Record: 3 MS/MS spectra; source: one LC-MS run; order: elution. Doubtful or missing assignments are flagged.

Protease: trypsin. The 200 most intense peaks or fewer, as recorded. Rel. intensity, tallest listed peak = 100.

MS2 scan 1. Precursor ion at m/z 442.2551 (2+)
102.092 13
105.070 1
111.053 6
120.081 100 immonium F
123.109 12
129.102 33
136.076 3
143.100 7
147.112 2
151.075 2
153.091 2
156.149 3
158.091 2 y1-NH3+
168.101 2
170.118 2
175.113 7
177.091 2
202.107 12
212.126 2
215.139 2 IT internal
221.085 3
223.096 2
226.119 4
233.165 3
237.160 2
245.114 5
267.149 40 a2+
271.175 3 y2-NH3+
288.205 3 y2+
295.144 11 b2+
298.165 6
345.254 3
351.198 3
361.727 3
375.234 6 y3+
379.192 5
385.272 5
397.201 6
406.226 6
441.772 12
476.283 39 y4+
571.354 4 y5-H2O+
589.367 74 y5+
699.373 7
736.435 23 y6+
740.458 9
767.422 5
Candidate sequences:
1. FFITSLR [45%]
2. FFITSIR [45%]
The sequence fits with Ile and with Leu.

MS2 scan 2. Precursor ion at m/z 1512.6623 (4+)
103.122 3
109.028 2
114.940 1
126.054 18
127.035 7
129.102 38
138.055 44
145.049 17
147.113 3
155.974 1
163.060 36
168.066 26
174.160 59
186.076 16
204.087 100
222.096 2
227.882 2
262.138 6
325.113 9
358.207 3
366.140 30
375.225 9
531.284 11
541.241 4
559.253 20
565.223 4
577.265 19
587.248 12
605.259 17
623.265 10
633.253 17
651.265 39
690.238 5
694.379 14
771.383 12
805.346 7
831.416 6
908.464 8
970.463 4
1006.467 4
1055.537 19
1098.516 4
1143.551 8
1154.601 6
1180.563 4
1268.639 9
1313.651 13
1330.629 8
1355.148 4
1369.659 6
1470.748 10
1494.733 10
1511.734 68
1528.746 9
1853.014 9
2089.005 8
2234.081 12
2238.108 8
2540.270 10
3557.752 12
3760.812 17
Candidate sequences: not identified

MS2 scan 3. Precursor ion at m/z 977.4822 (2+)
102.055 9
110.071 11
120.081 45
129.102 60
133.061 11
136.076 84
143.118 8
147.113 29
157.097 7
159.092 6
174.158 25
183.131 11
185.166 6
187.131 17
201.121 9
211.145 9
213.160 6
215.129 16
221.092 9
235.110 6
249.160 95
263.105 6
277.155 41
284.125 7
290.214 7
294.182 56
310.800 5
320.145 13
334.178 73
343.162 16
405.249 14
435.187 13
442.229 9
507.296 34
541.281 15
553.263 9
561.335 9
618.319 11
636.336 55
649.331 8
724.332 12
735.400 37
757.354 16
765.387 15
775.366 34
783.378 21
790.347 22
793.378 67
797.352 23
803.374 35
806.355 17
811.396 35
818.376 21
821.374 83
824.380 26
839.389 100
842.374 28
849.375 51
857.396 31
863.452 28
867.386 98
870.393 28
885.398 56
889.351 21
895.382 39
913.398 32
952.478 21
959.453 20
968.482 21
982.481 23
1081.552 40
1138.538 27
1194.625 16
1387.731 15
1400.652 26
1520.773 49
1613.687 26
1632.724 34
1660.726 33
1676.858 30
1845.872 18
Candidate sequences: no peptide assigned